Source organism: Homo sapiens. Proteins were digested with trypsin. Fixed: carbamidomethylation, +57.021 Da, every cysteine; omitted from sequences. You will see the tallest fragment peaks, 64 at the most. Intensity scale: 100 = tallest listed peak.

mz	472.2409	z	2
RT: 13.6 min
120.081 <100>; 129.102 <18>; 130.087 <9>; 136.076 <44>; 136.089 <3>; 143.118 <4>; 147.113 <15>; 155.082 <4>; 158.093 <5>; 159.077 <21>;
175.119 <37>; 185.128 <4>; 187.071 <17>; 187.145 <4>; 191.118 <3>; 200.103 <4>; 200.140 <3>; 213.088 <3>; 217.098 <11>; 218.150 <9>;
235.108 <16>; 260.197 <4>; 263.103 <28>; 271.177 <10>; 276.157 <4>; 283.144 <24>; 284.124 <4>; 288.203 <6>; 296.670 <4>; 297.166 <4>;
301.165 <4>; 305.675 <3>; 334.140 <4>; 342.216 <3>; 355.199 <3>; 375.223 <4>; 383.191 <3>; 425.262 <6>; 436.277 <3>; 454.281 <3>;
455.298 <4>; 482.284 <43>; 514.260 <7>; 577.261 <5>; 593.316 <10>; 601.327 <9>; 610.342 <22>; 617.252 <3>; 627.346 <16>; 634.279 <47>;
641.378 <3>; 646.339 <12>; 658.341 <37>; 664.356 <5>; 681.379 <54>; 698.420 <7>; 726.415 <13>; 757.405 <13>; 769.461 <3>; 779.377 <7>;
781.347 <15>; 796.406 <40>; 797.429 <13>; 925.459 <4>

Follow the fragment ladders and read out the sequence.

The precursor, m/z 472.2409 with charge state 2+, has neutral mass 942.467 Da.

y ladder as read from the C-terminus, with water plus a proton (19.018) as the base:
y1 175.119: +156.101 = R
y2 288.203: +113.084 = L/I
y3 425.262: +137.059 = H
y4 482.284: +57.022 = G
y5 610.342: +128.058 = Q
y6 681.379: +71.037 = A
y7 796.406: +115.027 = D
From the last y ion to the intact peptide (MH+): 147.07 = F

b series, read from the N-terminus, starting from a proton (1.007):
b2 263.103: +262.096 = a gap that fits D + F, or M + M (order open)
b3 334.140: +71.037 = A

Record: peptide FDAQGHLR, matched; mass 942.467 Da, calculated. Caveat: nothing in these steps tells L from I.

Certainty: 99%
Fragment ions:
m/z 175.119: y1
m/z 288.203: y2
m/z 425.262: y3
m/z 482.284: y4
m/z 610.342: y5
m/z 305.675: y5++
m/z 681.379: y6
m/z 796.406: y7
m/z 263.103: b2
m/z 334.140: b3
m/z 158.093: y1-NH3
m/z 271.177: y2-NH3
m/z 593.316: y5-NH3
m/z 664.356: y6-NH3
m/z 779.377: y7-NH3
m/z 235.108: a2
m/z 159.077: internal DA-CO
m/z 187.071: internal DA
m/z 200.103: internal AQ
m/z 120.081: imm. F